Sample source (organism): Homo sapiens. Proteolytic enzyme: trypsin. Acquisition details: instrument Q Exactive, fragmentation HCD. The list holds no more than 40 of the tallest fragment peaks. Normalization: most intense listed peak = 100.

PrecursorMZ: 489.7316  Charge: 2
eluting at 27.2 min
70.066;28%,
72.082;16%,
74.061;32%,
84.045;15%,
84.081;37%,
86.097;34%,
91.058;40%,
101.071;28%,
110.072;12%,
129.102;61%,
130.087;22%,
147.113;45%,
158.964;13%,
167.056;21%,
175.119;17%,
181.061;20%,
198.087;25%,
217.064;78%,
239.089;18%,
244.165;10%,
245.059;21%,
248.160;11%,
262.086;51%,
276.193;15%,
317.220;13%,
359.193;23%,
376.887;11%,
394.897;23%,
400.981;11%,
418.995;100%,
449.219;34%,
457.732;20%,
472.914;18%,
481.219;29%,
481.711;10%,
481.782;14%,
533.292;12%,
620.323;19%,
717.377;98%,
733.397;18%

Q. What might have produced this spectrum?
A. M(+15.99)NPSSEGLK (near certain)

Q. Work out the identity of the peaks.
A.
y1: 147.113
y3: 317.220
y5: 533.292
y6: 620.323
y7: 717.377
y7 2+: 359.193
b2: 262.086
y1-H2O: 129.102
y1-NH3: 130.087
b2-CH4SO: 198.087
b2-NH3: 245.059
prec-CH4SO 2+: 457.732
prec-NH3 2+: 481.219
imm P: 70.066
imm E-H2O: 84.045
imm K-NH3: 84.081
imm L/I: 86.097

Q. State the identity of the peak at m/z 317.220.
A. The ion observed at m/z 317.220 is y3. It represents the last 3 residues (GLK), charge 1+.

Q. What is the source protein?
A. Cytoplasmic dynein 1 heavy chain 1 (DYNC1H1, Q14204), residues 3068 to 3076.

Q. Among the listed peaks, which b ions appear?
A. b2.

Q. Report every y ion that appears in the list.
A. y1, y3, y5, y6 and y7.